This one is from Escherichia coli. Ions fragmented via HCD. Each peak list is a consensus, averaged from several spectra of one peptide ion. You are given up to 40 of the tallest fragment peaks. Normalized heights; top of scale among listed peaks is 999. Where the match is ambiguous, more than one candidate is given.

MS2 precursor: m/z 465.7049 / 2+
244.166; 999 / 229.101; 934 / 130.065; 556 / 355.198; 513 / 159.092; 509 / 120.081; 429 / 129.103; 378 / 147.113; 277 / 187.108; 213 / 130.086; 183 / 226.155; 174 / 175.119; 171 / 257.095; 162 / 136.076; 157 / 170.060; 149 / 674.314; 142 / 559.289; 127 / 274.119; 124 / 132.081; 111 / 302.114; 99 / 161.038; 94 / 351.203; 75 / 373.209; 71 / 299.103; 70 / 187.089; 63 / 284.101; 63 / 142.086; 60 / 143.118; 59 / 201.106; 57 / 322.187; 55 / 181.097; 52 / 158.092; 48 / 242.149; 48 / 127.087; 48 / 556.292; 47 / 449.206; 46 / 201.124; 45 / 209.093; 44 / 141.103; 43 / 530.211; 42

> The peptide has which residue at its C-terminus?
Lysine (K)

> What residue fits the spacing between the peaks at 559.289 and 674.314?
They sit 115.025 apart, and that matches aspartate (D) (residue mass 115.027).

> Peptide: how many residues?
7 amino acid residues.

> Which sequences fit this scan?
C(pyrocam)LDWEPK
How sure: confident, 99%
Lower-ranked matches: none

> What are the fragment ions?
- 129.103: y1-H2O+
- 130.086: y1-NH3+
- 147.113: y1+
- 159.092: W immonium
- 226.155: y2-H2O+
- 229.101: a2+
- 244.166: y2+
- 257.095: b2+
- 274.119: internal-DW-CO
- 302.114: internal-DW
- 355.198: y3-H2O+
- 373.209: y3+
- 559.289: y4+
- 674.314: y5+